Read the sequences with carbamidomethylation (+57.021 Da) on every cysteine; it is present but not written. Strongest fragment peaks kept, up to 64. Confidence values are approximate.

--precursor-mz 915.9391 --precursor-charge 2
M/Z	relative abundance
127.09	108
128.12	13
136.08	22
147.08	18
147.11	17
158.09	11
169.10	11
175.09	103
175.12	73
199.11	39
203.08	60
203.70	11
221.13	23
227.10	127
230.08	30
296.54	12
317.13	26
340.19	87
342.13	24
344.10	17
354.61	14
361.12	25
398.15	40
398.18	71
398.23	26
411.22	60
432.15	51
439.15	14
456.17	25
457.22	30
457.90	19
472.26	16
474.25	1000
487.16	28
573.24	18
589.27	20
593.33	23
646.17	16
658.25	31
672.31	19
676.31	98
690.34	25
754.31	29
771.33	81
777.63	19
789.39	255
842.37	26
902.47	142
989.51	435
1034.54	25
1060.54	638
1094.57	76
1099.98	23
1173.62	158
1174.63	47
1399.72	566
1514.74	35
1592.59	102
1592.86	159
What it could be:
1. AMNDPEIASILSDPAMR	99%
Molecular formula: C76H127N21O27S2
Precursor mass error: -0.8 ppm
Share of listed intensity explained: 81%
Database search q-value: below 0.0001
Source protein: Stress-induced-phosphoprotein 1 (G4VPU9)
Residues: 266-282
Explained peaks:
474.25  y4
1060.54  y10
1399.72  y13
989.51  y9
789.39  y7
1173.62  y11
902.47  y8
227.10  internal-PE
175.09  a2
676.31  y6
340.19  internal-PEI
771.33  b7
175.12  y1
203.08  b2
411.22  internal-PEIA
432.15  b4
199.11  internal-PE-CO
1514.74  y14
658.25  b6
457.22  y4-NH3
230.08  internal-ND
754.31  b7-NH3
317.13  b3
842.37  b8
456.17  internal-NDPE
361.12  internal-MND
342.13  internal-DPE
589.27  y5
158.09  y1-NH3
169.10  internal-PA

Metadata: Sample from Schistosoma mansoni. Conditions of this sample: material: esophageal fragment of adult worm; time: adult, 45 days after mouse infection. Enzyme: trypsin. Measurements were performed with Q Exactive HF as the instrument.